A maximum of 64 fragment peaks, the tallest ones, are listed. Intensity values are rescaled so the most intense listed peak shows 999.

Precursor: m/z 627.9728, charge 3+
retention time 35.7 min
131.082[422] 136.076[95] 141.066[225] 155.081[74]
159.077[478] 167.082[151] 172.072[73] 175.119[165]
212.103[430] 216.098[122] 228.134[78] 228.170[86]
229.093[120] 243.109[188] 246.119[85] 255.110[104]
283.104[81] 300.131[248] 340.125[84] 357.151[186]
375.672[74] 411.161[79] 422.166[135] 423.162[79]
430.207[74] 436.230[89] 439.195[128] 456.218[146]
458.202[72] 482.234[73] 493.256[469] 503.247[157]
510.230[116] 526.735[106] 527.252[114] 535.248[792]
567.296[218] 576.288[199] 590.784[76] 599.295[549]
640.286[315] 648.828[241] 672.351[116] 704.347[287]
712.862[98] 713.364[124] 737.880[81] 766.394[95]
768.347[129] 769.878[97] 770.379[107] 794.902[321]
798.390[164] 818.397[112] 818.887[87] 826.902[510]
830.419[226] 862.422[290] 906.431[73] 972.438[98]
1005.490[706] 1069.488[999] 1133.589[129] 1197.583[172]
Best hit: ASAGGNQVKPGFQM(ox)GGGFR
Estimated confidence: firm, 99%
Modified residues: oxidation on M14
Theoretical neutral mass: 1880.8952 Da
Precursor mass error: +0.7 ppm
What each peak is:
131.082  a2
141.066  b2-H2O
155.081  internal-PG
159.077  b2
172.072  internal-GN
175.119  y1
212.103  b3-H2O
216.098  internal-SAG
228.134  internal-QV
228.170  internal-VK
229.093  internal-GGN
243.109  internal-NQ
300.131  internal-GNQ
357.151  internal-GGNQ
430.207  a6
436.230  y4
458.202  b6
493.256  y5
503.247  y10-CH4SO++
526.735  y10-NH3++
535.248  y10++
567.296  y11-CH4SO++
576.288  y6-CH4SO
590.784  y11-NH3++
599.295  y11++
640.286  y6
648.828  y12++
704.347  y13-NH3++
712.862  y13++
713.364  y13++ isotope
737.880  y14-CH4SO++
766.394  y15-CH4SO++
768.347  y7
769.878  y14++
770.379  y14++ isotope
794.902  y16-CH4SO++
798.390  y15++
818.397  y16-NH3++
826.902  y16++
830.419  y17-CH4SO++
862.422  y17++
972.438  y9
1005.490  y10-CH4SO
1069.488  y10
1133.589  y11-CH4SO
1197.583  y11

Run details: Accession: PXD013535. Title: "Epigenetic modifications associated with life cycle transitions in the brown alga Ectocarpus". Origin (species): Ectocarpus siliculosus. Experimental condition: strain: Ec32; material: histones from isolated nuclei; extract: acid-extracted histones, SDS-PAGE gel band, protease digest. Protease for the digest: trypsin. Mass spectrometer: Q Exactive HF-X. Fragmentation method: HCD.